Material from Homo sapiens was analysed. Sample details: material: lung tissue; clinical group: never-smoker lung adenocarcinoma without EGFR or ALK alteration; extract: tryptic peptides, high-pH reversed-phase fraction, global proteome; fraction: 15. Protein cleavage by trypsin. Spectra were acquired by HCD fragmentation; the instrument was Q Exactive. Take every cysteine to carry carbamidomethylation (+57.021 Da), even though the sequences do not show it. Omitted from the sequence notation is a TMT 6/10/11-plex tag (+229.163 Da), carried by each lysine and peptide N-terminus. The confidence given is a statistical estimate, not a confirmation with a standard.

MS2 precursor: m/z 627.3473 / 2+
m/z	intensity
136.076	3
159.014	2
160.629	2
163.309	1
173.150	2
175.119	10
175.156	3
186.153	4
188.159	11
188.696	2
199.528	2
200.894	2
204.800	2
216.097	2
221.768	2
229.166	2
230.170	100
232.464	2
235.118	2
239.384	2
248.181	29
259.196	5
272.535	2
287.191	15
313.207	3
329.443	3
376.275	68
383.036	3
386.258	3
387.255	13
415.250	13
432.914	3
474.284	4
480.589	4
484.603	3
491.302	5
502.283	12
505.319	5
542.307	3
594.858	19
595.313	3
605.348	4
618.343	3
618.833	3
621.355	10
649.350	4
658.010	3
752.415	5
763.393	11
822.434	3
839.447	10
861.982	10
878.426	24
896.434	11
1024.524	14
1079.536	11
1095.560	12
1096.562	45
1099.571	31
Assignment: GQSFNDK (confidence 99%)
Mods: only the fixed ones
Formula: C49[13C]8H90N12[15N]2O17
Monoisotopic mass: 1252.6817 Da
Mass error: -1.4 ppm
Bond coverage: 6 of 6
Neutral mass: 1252.680 Da
Marked peaks:
136.076	3	?
159.014	2	?
160.629	2	?
163.309	1	?
173.150	2	?
175.119	10	?
175.156	3	?
186.153	4	?
188.159	11	?
188.696	2	?
199.528	2	?
200.894	2	?
204.800	2	?
216.097	2	?
221.768	2	?
229.166	2	?
230.170	100	intact tag
232.464	2	?
235.118	2	?
239.384	2	?
248.181	29	?
259.196	5	a1
272.535	2	?
287.191	15	b1
313.207	3	?
329.443	3	?
376.275	68	y1
383.036	3	?
386.258	3	?
387.255	13	a2
415.250	13	b2
432.914	3	?
474.284	4	a3
480.589	4	?
484.603	3	?
491.302	5	y2
502.283	12	b3
505.319	5	?
542.307	3	?
594.858	19	?
595.313	3	?
605.348	4	y3
618.343	3	p-H2O++
618.833	3	p-NH3++
621.355	10	a4
649.350	4	b4
658.010	3	?
752.415	5	y4
763.393	11	b5
822.434	3	?
839.447	10	y5
861.982	10	?
878.426	24	b6
896.434	11	?
1024.524	14	?
1079.536	11	?
1095.560	12	?
1096.562	45	?
1099.571	31	?